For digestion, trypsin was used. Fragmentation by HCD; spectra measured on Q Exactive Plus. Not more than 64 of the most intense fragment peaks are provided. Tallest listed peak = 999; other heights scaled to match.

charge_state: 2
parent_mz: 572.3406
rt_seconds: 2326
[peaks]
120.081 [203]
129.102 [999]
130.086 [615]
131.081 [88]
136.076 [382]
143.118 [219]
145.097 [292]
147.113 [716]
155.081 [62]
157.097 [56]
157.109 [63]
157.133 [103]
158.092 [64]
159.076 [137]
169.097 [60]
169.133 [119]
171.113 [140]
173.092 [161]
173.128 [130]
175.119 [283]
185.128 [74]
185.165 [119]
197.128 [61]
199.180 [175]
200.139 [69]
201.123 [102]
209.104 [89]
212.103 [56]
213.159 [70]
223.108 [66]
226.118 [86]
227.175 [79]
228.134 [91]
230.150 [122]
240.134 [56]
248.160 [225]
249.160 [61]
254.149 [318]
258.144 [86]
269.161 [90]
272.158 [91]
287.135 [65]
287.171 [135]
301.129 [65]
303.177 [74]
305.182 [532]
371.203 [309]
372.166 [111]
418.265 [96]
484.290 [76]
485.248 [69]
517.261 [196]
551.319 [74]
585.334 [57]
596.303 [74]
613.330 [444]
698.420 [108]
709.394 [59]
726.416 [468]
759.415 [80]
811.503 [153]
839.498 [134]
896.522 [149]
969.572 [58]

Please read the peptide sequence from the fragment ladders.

The precursor ion at m/z 572.3406 carries charge 2+, so its neutral mass is 1142.667 Da.

y-ion series, C-terminus onward, starting at 19.018 (water plus a proton):
y1 147.113: +128.095 = K
y2 248.160: +101.047 = T
y3 305.182: +57.022 = G
y4 418.265: +113.083 = L/I
Step from the last y ion to MH+: 725.41 = a gap, not read here

From the N-terminus, the b series, with one proton (1.007) as its origin:
b 371.203: +370.196 = a gap, not read here
b 484.290: +113.087 = L/I
b 613.330: +129.040 = E
b 726.416: +113.086 = L/I
b 839.498: +113.082 = L/I
b 896.522: +57.024 = G
Gap between the last b ion and the whole peptide (MH+, less water): 229.14 = maybe K + T; order not shown

Putting the steps together: {370.196}LELLGTK. This is not a full sequence. L = Leu or Ile.

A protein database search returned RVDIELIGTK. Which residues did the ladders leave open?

370.196 = RVD (calculated 370.196)
The peptide's calculated mass is 1142.666 Da.

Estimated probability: 99%
Fragment assignments: 129.102 (y1-H2O); 130.086 (y1-NH3); 147.113 (y1); 230.150 (y2-H2O); 248.160 (y2); 254.149 (IGT-H2O internal); 272.158 (IGT internal); 287.171 (y3-H2O); 305.182 (y3); 371.203 (b3); 418.265 (y4); 484.290 (b4); 585.334 (a5); 596.303 (b5-NH3); 613.330 (b5); 698.420 (a6); 709.394 (b6-NH3); 726.416 (b6); 811.503 (a7); 839.498 (b7); 896.522 (b8)